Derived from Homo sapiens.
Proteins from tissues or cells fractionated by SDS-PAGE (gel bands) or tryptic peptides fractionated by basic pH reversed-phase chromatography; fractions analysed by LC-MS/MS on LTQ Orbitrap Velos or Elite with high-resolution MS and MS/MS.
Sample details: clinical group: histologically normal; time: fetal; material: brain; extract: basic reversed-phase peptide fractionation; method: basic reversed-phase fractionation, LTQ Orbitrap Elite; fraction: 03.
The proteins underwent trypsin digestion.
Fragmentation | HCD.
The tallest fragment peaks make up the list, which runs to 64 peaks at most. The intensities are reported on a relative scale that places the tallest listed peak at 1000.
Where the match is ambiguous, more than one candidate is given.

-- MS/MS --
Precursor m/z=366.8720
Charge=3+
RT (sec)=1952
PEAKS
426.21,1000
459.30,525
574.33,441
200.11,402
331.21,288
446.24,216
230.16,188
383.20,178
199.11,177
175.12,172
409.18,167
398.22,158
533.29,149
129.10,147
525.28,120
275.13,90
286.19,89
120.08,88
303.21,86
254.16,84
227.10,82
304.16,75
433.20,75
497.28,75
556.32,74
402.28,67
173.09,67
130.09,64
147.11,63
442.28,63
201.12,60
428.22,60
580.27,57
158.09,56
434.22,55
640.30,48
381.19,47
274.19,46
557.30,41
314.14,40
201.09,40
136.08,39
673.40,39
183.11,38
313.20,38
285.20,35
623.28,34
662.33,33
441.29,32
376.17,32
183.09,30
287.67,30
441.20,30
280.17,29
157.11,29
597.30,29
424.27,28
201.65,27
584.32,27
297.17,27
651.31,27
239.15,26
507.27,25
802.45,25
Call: [Carbamyl]-RPEVDGVRK
How sure: 99%
PTMs: carbamylation on the N-terminus
Formula: C45H79N17O15
Monoisotopic mass: 1097.5942 Da
Cleavages seen: 8 of 8
Source protein: Putative hydrolase DDAH2 (DDAH2, O95865)
Position in protein: 97-105
Organism: Homo sapiens
Observed mass: 1097.594 Da
Order not shown by the fragments: none
What each peak is:
mz,ion
129.10,y1-H2O
130.09,y1-NH3
147.11,y1
199.11,int. PE-CO
200.11,b1
201.65,y3++
227.10,int. PE
230.16,y4++
285.20,y2-H2O
286.19,y2-NH3
287.67,y5++
297.17,b2
303.21,y2
313.20,int. GVR
398.22,a3
402.28,y3
409.18,b3-NH3
426.21,b3
428.22,int. DGVR
441.20,int. PEVD
441.29,y4-H2O
442.28,y4-NH3
459.30,y4
497.28,a4
507.27,b4-H2O
525.28,b4
556.32,y5-H2O
557.30,y5-NH3
574.33,y5
623.28,b5-NH3
640.30,b5
673.40,y6
802.45,y7